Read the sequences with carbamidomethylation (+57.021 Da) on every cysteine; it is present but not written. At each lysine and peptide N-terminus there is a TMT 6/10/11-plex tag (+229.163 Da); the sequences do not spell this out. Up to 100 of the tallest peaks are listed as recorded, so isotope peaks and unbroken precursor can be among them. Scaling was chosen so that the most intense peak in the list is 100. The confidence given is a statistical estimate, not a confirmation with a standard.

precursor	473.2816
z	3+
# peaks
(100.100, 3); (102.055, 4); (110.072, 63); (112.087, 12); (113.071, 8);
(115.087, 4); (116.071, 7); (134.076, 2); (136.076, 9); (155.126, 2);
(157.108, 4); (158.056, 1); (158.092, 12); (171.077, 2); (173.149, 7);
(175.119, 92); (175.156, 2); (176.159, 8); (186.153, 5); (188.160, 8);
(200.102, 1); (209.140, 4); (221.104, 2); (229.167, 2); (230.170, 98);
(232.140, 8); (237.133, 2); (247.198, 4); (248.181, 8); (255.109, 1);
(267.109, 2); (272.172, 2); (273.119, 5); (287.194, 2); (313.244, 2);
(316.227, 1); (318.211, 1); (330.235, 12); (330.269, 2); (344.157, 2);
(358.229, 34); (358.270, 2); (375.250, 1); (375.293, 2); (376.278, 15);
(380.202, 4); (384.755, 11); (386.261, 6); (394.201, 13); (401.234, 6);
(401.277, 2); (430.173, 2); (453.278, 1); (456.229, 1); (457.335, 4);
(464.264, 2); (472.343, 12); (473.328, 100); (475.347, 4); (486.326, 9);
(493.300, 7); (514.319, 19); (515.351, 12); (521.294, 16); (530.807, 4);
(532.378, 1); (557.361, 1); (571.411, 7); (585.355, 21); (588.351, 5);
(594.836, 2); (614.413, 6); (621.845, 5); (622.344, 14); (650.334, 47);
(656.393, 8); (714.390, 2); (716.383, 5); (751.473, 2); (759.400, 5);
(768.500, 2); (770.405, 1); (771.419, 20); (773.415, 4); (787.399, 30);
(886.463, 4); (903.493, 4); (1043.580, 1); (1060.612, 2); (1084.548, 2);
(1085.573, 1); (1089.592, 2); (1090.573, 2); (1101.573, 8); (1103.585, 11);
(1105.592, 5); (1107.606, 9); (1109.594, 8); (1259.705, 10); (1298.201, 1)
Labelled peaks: y1 175.119, y2 532.378, y3++ 316.227, y4 768.500, y4++ 384.755, y6 1060.612, y6++ 530.807, b1 358.229, b2 521.294, b3 650.334, b4 787.399, b4++ 394.201, b5 886.463, y1-H2O 157.108, y1-NH3 158.092, y2-NH3 515.351, y3-NH3 614.413, y4-NH3 751.473, y6-NH3 1043.580, a1 330.235, a2 493.300, a3 622.344, a4 759.400, HV-CO internal 209.140, HV internal 237.133, EH internal 267.109, YEH internal 430.173, VK internal 457.335, imm(E) 102.055, imm(H) 110.072, imm(R-NH3) 112.087, imm(Y) 136.076, cleaved tag 230.170
Interpretation: QYEHVKR (confident)
Mods: only the fixed ones
Chemical formula: C58[13C]8H106N16[15N]2O16
Calculated mass: 1416.8243 Da
Cleavages seen: 6 of 6
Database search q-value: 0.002
Protein: STE20-like serine/threonine-protein kinase (SLK, Q9H2G2)
Residues: 20-26
Taxon: Homo sapiens
Residues whose order the peaks leave open: none

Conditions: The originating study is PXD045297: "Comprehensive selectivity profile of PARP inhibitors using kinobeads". Sample origin: Homo sapiens. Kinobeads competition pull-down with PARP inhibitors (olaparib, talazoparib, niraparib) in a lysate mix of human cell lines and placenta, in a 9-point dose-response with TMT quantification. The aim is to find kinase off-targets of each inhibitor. Sample details: material: lysate mix of HEK293, K-562, HepG2 cells and placenta; method: kinobeads pull-down, TMT labelled. The protease used was trypsin.